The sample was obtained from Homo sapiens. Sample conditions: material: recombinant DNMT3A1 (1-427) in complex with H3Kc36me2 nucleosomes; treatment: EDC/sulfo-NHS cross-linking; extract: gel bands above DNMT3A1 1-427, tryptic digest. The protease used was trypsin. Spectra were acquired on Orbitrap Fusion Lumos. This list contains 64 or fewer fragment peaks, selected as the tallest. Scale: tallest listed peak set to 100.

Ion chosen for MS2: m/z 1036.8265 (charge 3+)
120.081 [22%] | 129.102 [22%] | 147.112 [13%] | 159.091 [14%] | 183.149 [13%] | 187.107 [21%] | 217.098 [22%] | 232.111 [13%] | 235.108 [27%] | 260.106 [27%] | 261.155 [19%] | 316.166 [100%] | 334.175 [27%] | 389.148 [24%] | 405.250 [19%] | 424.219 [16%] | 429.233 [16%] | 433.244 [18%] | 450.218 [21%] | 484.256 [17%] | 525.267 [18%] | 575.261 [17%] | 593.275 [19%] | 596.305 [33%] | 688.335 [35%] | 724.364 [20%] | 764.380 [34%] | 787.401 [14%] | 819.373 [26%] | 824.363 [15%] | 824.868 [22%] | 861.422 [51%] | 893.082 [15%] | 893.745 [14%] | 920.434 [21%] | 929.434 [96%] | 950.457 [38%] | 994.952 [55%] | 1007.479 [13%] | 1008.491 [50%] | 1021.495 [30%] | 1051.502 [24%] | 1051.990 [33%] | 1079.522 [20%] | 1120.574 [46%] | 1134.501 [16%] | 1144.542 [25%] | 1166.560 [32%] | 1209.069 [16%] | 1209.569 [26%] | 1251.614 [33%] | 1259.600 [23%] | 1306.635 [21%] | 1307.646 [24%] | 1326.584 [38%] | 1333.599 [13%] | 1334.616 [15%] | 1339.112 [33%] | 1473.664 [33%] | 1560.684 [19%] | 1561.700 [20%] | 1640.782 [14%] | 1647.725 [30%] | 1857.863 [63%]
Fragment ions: 147.11 -> y1, 261.16 -> y2, 424.22 -> y3, 525.27 -> y4, 596.31 -> y5, 724.36 -> y6, 861.42 -> y7, 1008.49 -> y8, 1079.52 -> y9, 1166.56 -> y10, 1326.58 -> y11, 1473.66 -> y12, 1560.68 -> y13, 1647.73 -> y14, 824.36 -> y14^2, 1857.86 -> y16, 929.43 -> y16^2, 994.95 -> y17^2, 1051.50 -> y18^2, 1144.54 -> y19^2, 1209.07 -> y20^2, 235.11 -> b2, 334.18 -> b3, 433.24 -> b4, 593.28 -> b5, 1007.48 -> b8, 1120.57 -> b9, 1251.61 -> b10, 129.10 -> y1-H2O, 920.43 -> y16-H2O^2, 217.10 -> b2-H2O, 316.17 -> b3-H2O, 575.26 -> b5-H2O, 1334.62 -> b23-NH3^2, 405.25 -> a4, 187.11 -> internal-SV, 232.11 -> internal-VC(+57.02)-CO, 260.11 -> internal-VC(+57.02), 389.15 -> internal-C(+57.02)VE, 429.23 -> internal-EK(+58.01)L, 120.08 -> imm F, 824.87 -> y14^2 iso1, 1209.57 -> y20^2 iso1, 1561.70 -> y13 iso1
ID: FSVVC(+57.02)VEK(+58.01)LMPLSSFC(+57.02)SAFHQATYNK
Reliability: 75%